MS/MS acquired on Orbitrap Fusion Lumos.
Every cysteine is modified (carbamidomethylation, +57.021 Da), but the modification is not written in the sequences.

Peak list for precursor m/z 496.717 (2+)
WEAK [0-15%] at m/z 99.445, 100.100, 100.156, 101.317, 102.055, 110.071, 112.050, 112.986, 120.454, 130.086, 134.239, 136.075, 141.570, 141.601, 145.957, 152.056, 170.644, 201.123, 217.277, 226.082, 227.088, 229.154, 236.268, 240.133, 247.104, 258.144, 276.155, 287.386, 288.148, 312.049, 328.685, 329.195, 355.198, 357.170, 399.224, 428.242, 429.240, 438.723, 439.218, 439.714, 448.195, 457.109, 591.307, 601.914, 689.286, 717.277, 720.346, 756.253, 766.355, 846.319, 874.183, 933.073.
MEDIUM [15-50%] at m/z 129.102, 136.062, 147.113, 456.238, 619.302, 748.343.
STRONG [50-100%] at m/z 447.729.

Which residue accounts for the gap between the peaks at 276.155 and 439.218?
Between the peaks lies a gap of 163.063, matching tyrosine (Y), for which the residue mass is 163.063.

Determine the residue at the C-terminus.
Lysine, K.

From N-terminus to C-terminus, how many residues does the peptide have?
Peptide length = 7 residues.

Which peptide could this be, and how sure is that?
RMS[Phospho]VYEK
Certainty: 0.99

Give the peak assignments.
y1 (147.113), y2 (276.155), y3 (439.218), b2 (288.148), b5 (717.277), b6 (846.319), y1-H2O (129.102), y1-NH3 (130.086), y2-H2O (258.144), b3-H3PO4 (357.170), b4-H3PO4 (456.238), b5-H3PO4 (619.302), b6-H3PO4 (748.343), a5 (689.286), parent-H3PO4++ (447.729), immonium E (102.055), immonium Y (136.075)